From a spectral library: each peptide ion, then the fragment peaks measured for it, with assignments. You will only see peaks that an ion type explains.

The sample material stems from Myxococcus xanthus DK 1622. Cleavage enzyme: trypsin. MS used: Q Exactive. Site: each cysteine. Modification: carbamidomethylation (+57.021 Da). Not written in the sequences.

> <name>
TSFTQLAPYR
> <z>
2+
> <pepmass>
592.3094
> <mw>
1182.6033
[84.045,127] = immonium Q-NH3
[86.097,300] = immonium L/I
[101.071,202] = immonium Q
[120.081,999] = immonium F
[136.076,104] = immonium Y
[161.092,202] = a2
[171.076,62] = b2-H2O
[175.119,271] = y1
[189.087,173] = b2
[221.128,120] = int FT-CO
[230.113,105] = int TQ
[231.113,59] = int FT-H2O
[235.108,241] = int SF
[249.123,90] = int FT
[318.144,176] = b3-H2O
[418.208,100] = y3-NH3
[419.188,55] = b4-H2O
[435.234,362] = y3
[506.272,486] = y4
[619.357,425] = y5
[730.383,73] = y6-NH3
[747.414,305] = y6
[848.461,399] = y7
[995.530,200] = y8
Confidence: near certain, 99%

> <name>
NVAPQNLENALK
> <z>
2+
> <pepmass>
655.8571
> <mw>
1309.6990
[101.072,63] = immonium Q
[129.103,134] = y1-H2O
[130.087,61] = y1-NH3
[141.102,131] = int AP-CO
[147.113,139] = y1
[169.097,184] = int AP
[186.124,999] = a2
[197.092,79] = b2-NH3
[214.119,973] = b2
[226.119,306] = int PQ
[267.145,69] = b3-H2O
[268.128,112] = b3-NH3
[285.156,349] = b3
[340.162,80] = int PQN
[445.279,88] = y4
[453.244,55] = int PQNL
[505.269,96] = y9-NH3^2
[513.783,430] = y9^2
[549.303,88] = y10^2
[574.321,86] = y5
[687.403,68] = y6
[801.447,201] = y7
[912.479,67] = y8-NH3
[929.509,92] = y8
[1026.558,630] = y9
[1097.595,230] = y10
Confidence: near certain, 99%

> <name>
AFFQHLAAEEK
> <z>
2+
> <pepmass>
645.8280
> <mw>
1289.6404
[101.072,130] = immonium Q
[102.056,142] = immonium E
[110.072,235] = immonium H
[120.081,999] = immonium F
[129.103,438] = y1-H2O
[130.086,265] = y1-NH3
[147.113,434] = y1
[191.118,599] = a2
[219.113,348] = b2
[258.145,305] = y2-H2O
[276.159,253] = y2
[536.773,175] = y9^2
[547.273,247] = y5
[610.304,146] = y10^2
[631.295,141] = b5
[660.365,195] = y6
[744.381,159] = b6
[797.414,439] = y7
[1072.530,149] = y9
Confidence: near certain, 99%